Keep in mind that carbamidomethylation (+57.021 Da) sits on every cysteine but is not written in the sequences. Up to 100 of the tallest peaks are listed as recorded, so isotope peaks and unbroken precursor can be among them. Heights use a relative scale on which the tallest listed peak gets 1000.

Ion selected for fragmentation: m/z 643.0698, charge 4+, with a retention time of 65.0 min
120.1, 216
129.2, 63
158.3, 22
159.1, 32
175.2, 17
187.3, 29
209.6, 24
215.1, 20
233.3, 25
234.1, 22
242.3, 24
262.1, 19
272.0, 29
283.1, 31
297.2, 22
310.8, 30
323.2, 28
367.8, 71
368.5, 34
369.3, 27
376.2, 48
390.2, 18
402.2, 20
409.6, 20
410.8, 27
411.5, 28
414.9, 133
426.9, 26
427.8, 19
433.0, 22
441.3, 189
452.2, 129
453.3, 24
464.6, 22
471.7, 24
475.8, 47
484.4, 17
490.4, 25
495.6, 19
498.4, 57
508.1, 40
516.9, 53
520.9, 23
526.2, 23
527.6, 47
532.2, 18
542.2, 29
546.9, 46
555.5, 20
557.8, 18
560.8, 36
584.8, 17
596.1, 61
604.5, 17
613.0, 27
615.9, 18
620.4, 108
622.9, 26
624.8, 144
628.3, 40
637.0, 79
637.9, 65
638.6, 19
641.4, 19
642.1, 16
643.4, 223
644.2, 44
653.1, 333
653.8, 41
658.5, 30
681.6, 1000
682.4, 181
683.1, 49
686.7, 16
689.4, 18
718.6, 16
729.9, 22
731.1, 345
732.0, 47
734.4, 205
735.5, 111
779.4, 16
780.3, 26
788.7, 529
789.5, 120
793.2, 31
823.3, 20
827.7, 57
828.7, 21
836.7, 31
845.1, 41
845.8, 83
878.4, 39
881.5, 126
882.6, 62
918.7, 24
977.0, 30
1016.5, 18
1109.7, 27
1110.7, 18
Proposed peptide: HAGGEPANFLDVGGGASPDRVATAFR
Conf.: 99%
Also possible: nothing close
Formula: C111H169N35O36; Calculated monoisotopic mass: 2568.2469 Da; Precursor error: +1.2 ppm; Bond coverage: 9 of 25; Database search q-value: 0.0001; Protein: Succinate--CoA ligase [ADP-forming] subunit beta (mtkA, A0A1S1P402); Location: 278-303
Marked peaks: 653.1 [y13++] | 681.6 [y14++] | 731.1 [y15++] | 788.7 [y16++] | 845.1 [y17++] | 323.2 [b4+] | 452.2 [b5+] | 620.4 [b7+] | 734.4 [b8+] | 881.5 [b9+] | 441.3 [b9++] | 1109.7 [b11+] | 120.1 [imm(F)] | 453.3 [b5+ 13C] | 735.5 [b8+ 13C] | 882.6 [b9+ 13C] | 1110.7 [b11+ 13C]

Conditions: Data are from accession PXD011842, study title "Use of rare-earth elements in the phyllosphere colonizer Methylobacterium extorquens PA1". The sample is from Methylorubrum extorquens PA1. Sample details: strain: PA1; material: bacterial cells. The protease here was trypsin. MS/MS on Orbitrap Fusion, fragmentation by HCD. Fragments were measured at unit resolution, so match them within 0.5 m/z.